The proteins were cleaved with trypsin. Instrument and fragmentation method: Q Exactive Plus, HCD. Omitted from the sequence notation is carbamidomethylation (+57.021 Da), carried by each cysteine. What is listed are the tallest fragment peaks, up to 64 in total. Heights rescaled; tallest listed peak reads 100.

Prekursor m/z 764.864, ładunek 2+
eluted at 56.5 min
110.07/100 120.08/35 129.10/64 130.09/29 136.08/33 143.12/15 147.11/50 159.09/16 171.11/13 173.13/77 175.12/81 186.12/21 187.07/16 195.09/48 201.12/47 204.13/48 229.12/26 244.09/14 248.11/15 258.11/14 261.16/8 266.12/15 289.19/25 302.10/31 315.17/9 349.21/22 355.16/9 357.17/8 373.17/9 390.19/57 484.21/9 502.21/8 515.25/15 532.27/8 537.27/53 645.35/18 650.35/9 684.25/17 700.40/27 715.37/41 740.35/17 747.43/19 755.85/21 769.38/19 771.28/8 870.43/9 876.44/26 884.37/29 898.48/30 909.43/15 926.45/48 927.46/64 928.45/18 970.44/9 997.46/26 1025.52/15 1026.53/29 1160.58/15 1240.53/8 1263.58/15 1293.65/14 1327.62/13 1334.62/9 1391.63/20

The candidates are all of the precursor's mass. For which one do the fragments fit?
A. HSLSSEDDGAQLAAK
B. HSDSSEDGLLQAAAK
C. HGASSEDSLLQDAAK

C = HGASSEDSLLQDAAK.

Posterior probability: 99%
Labelled peaks: 110.07 [immonium H]; 129.10 [y1-18]; 147.11 [y1]; 195.09 [b2]; 201.12 [y2-17]; 884.37 [b9]; 130.09 [y1-17]; 997.46 [b10]; 289.19 [y3]; 755.85 [precursor-18^2+]; 1391.63 [y14]; 645.35 [y6]; 684.25 [b7]; 1263.58 [y12]; 248.11 [b3-18]; 266.12 [b3]; 515.25 [y5-17]; 258.11 [DAA internal]; 1334.62 [y13]; 532.27 [y5]; 771.28 [b8]; 1240.53 [b12]; 357.17 [LQD internal]